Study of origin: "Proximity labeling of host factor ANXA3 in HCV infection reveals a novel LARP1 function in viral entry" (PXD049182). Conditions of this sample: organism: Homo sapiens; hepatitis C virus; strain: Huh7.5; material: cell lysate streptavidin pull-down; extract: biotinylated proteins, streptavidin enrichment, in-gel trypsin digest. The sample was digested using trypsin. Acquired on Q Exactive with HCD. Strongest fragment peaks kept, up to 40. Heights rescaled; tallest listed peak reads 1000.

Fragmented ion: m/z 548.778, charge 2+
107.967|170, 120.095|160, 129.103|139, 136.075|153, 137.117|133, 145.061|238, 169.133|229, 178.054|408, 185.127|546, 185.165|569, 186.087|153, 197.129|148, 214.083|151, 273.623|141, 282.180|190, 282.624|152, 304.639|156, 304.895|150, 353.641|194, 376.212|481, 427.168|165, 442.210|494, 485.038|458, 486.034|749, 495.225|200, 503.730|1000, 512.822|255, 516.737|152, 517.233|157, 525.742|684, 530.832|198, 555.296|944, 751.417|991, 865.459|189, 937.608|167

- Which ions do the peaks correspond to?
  [(185.13, "y(1)+"), (282.18, "y(2)+"), (442.21, "y(3)+"), (555.30, "y(4)+"), (751.42, "y(6)+"), (376.21, "y(6)++"), (865.46, "y(8)+"), (145.06, "b(2)+"), (214.08, "b(3)-H2O+")]

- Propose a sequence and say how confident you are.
  GSSGGPVLC(+57.02)PR(+10.01)
P(correct): 99%
Not ruled out: none in contention

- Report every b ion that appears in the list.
  b2.

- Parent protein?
  Polyprotein (L0N5A0, Hepatitis C), residues 137 to 147 (not unique: other genes encoding it, 197).